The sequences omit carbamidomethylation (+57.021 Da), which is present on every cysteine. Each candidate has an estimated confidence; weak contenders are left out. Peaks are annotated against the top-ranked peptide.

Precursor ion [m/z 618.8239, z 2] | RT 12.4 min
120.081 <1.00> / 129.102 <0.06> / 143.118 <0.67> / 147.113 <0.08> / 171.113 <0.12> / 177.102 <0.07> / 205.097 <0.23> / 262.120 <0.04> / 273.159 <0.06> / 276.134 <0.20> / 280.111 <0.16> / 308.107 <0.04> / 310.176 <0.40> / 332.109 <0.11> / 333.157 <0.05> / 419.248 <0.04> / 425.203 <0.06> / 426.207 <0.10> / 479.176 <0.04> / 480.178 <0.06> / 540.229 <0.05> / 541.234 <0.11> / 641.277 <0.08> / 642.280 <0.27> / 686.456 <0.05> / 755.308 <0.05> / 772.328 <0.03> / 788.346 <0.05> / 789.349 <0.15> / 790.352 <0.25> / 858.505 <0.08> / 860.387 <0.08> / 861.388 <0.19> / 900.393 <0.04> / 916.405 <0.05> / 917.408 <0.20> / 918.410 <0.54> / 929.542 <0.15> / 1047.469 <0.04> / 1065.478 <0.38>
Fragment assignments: 686.456 (y6+); 858.505 (y8+); 929.542 (y9+); 308.107 (b2+); 860.387 (b8-H2O+); 280.111 (a2+); 276.134 (int FAG); 120.081 (immonium F)
Peptide call: CFAGDTLLAIR 90%
Modifications: only the fixed ones
Monoisotopic mass: 1235.6332 Da
Precursor mass error: +0.0 ppm
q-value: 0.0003
Neutral mass: 1235.633 Da

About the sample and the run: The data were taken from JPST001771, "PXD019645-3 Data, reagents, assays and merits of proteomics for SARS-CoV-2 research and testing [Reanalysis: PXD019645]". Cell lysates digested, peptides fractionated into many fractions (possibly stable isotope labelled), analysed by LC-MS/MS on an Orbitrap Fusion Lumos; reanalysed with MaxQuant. The sample: material: cells. Protease used: trypsin. Spectra from Orbitrap Fusion Lumos.